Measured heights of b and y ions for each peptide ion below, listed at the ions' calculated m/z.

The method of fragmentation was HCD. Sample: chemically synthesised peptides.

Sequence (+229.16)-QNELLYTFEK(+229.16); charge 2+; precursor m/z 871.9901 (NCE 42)
358.2288[50] [b1] 376.2757[46] [y1] 472.2717[35] [b2] 505.3183[17] [y2] 601.3143[100] [b3]
652.3867[17] [y3] 714.3984[57] [b4] 753.4344[18] [y4] 827.4824[30] [b5] 916.4977[9] [y5]
990.5458[8] [b6] 1029.5818[5] [y6] 1091.5934[2] [b7] 1142.6659[2] [y7]

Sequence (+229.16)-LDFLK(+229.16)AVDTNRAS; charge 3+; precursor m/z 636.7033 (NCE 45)
106.0499[4] [y1] 177.0870[3] [y2] 333.1881[9] [y3] 343.2543[29] [b1] 447.2310[9] [y4]
458.2812[100] [b2] 538.3494[46] [b5++] 548.2787[95] [y5] 573.8680[36] [b6++] 595.8382[4] [y9++]
605.3496[41] [b3] 623.4022[15] [b7++] 652.3802[4] [y10++] 663.3057[11] [y6] 680.9156[43] [b8++]
718.4337[27] [b4] 725.9144[14] [y11++] 731.4395[5] [b9++] 762.3741[9] [y7] 783.4279[4] [y12++]
788.4610[6] [b10++] 833.4112[21] [y8]

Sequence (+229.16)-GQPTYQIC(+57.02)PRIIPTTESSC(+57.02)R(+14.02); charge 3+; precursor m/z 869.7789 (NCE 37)
189.1346[57] [y1] 287.1917[49] [b1] 349.1653[6] [y2] 415.2502[100] [b2] 476.2137[8] [y8++]
523.2293[37] [y4] 613.3507[30] [b4] 652.2719[4] [y5] 715.8746[35] [y12++] 753.3196[7] [y6]
772.4163[11] [b11++] 776.4140[31] [b5] 795.8900[6] [y13++] 828.9583[29] [b12++] 852.4320[6] [y14++]
854.3672[7] [y7] 904.4726[49] [b6] 916.4613[7] [y15++] 928.0085[11] [b14++] 951.4200[83] [y8]
978.5323[7] [b15++] 997.9930[9] [y16++] 1017.5566[25] [b7] 1043.0537[21] [b16++] 1048.5168[11] [y17++]
1064.5040[21] [y9] 1086.5697[17] [b17++] 1097.0432[63] [y18++] 1130.0857[10] [b18++] 1177.5881[32] [y10]
1210.1010[8] [b19++]

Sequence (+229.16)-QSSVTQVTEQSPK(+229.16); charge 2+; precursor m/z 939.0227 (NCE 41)
358.2288[43] [b1] 376.2757[27] [y1] 445.2608[26] [b2] 473.3285[100] [y2] 532.2928[52] [b3]
560.3605[26] [y3] 631.3613[37] [b4] 688.4191[15] [y4] 732.4089[27] [b5] 817.4617[8] [y5]
860.4675[41] [b6] 918.5094[13] [y6] 959.5359[15] [b7] 1017.5778[7] [y7] 1060.5836[6] [b8]
1145.6364[3] [y8] 1189.6262[5] [b9] 1246.6841[3] [y9] 1317.6848[5] [b10] 1404.7168[2] [b11]

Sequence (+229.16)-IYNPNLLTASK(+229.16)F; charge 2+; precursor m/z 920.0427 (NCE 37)
343.2543[94] [b1] 506.3176[71] [b2] 523.3442[27] [y2] 610.3762[46] [y3] 620.3605[100] [b3]
681.4133[40] [y4] 717.4133[9] [b4] 782.4610[57] [y5] 831.4562[34] [b5] 837.5032[10] [b11++]
895.5450[43] [y6] 944.5403[29] [b6] 1008.6291[19] [y7] 1057.6244[19] [b7] 1122.6720[11] [y8]
1158.6720[11] [b8] 1219.7247[66] [y9] 1229.7091[6] [b9] 1316.7412[9] [b10] 1333.7677[18] [y10]
1496.8311[20] [y11]

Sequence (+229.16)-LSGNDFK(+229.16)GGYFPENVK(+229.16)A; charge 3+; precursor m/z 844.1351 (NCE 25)
716.3776[50] [b5] 749.4088[50] [b10++] 822.9429[100] [b11++] 886.5195[50] [y6] 908.0139[50] [y12++]